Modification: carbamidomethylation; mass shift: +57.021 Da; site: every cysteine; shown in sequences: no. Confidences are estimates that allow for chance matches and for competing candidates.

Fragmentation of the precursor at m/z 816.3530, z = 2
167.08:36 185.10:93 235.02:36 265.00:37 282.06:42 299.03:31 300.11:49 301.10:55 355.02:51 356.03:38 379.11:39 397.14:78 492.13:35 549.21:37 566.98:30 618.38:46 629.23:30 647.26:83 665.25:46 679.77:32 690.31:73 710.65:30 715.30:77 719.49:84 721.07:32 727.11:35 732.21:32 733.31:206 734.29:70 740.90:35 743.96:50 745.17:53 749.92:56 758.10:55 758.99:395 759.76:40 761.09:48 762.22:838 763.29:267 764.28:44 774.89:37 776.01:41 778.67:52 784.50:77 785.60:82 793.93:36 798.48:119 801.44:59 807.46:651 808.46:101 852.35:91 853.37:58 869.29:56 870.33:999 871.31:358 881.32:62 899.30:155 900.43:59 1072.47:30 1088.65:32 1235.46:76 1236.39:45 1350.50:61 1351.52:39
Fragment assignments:
- y1 +R[Label:13C(6)15N(4)], 185.10
- y4 +GSY, 492.13
- y5 +G, 549.21
- y7 +PS, 733.31
- y8 +H, 870.33
- y10 +SD, 1072.47
- y11 +Y, 1235.46
- y12 +D, 1350.50
- y13++ +R[Label:13C(6)15N(4)], 758.99
- b2 +DR[Label:13C(6)15N(4)], 282.06
- b3 +D, 397.14
- b5 +YS, 647.26
- b6 +D, 762.22
- b7 +H, 899.30
- y1-H2O, 167.08
- y7-H2O, 715.30
- y8-H2O, 852.35
- b2-NH3, 265.00
- b3-H2O, 379.11
- b5-H2O, 629.23
- b6-NH3, 745.17
- b7-H2O, 881.32
- precursor-H2O++, 807.46
- b6 13C, 763.29
- y8 13C, 871.31
- b7 13C, 900.43
- y11 13C, 1236.39
- y12 13C, 1351.52
Peptide call: DR[Label:13C(6)15N(4)]DYSDHPSGGSYR[Label:13C(6)15N(4)] (prob. 99%)
Mods: a heavy SILAC label on R2 and a heavy SILAC label on R14; Chemical formula: C54[13C]12H94N14[15N]8O26; Calculated mass: 1630.6875 Da; Intensity explained: 73%; Neutral mass: 1630.691 Da; Residues whose order the peaks leave open: P8-S9, G11-Y13

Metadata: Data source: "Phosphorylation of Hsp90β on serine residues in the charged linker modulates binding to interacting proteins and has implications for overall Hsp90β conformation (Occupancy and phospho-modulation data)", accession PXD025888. Sample source (organism): Homo sapiens. For these measurements the instrument was Orbitrap Fusion. Fragments were measured at unit resolution, so match them within 0.5 m/z.